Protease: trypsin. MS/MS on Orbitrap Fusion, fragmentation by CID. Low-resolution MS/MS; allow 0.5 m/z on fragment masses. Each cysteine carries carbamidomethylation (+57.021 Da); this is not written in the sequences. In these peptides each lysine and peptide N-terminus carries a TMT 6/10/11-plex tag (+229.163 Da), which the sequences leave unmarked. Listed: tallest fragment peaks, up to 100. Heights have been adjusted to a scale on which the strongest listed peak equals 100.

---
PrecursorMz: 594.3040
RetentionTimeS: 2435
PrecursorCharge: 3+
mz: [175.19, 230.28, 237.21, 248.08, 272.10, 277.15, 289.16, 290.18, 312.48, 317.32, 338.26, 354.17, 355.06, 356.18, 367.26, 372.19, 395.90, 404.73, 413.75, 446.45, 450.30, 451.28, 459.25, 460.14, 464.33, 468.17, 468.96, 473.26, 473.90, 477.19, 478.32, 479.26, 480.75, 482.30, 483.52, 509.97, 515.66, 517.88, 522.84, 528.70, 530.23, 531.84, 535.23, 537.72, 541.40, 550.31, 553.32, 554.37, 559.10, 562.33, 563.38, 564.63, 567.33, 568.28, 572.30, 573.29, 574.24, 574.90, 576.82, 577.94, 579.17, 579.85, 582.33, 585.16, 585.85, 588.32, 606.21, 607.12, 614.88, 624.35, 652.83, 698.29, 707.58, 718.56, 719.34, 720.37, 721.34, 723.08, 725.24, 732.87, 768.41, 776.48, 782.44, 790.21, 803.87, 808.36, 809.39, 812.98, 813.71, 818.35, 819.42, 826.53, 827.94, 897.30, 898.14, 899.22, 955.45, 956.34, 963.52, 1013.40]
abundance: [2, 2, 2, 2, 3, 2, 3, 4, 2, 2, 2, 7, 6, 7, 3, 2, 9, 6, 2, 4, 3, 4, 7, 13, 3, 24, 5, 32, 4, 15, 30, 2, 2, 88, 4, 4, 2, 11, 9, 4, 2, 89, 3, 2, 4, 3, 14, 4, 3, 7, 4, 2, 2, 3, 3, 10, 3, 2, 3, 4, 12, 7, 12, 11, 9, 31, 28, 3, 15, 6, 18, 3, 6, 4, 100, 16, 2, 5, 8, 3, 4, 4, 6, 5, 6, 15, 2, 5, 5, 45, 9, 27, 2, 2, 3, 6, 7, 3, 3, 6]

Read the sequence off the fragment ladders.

The precursor at m/z 594.3040, charge 3+, has a neutral mass of 1779.890 Da.

With water plus a proton (19.018) as the starting point, the y ladder from the C-terminus reads:
y1 175.19: +156.17 = R
y(n) 477.19: +302.00 = a gap of unknown composition
y(n) 606.21: +129.02 = E
y(n) 719.34: +113.13 = L/I
y(n) 818.35: +99.01 = V
y(n) 955.45: +137.10 = H
From the final y ion to the full peptide (MH+): 825.45 = a gap of unknown composition

b ladder, starting at 1.007 for a proton, read from the N-terminus:
b1 367.26: +366.25 = H with the terminal +229.16
b(n) 553.32: +186.06 = maybe W, or A + D, or E + G, or S + V; order not shown
b(n) 624.35: +71.03 = A
b(n) 725.24: +100.89 = T
b(n) 826.53: +101.29 = T
b(n) 963.52: +136.99 = H

So far the sequence reads H<186.06>ATTHVLE<302.00>R, with masses in place of the unread parts. L is written for L/I.

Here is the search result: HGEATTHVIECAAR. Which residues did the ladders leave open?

The gap of 186.06 is GE, calculated 186.064.
The gap of 302.00 is C(+57.02)AA, calculated 302.105.
Peptide mass: 1779.889 Da (calculated).

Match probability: 99%
Peak identities:
* 175.19 = y1
* 477.19 = y4
* 606.21 = y5
* 719.34 = y6
* 818.35 = y7
* 955.45 = y8
* 478.32 = y8(2+)
* 528.70 = y9(2+)
* 614.88 = y11(2+)
* 367.26 = b1
* 553.32 = b3
* 624.35 = b4
* 725.24 = b5
* 826.53 = b6
* 963.52 = b7
* 482.30 = b7(2+)
* 531.84 = b8(2+)
* 652.83 = b10(2+)
* 732.87 = b11(2+)
* 803.87 = b13(2+)
* 460.14 = y4-17
* 535.23 = b3-18
* 808.36 = b6-18
* 473.26 = b7-18(2+)
* 522.84 = b8-18(2+)
* 579.17 = y10(2+) or b9-18(2+)
* 554.37 = b3 13C
* 607.12 = y5 13C
* 720.37 = y6 13C
* 809.39 = b6-18 13C
* 819.42 = y7 13C
* 956.34 = y8 13C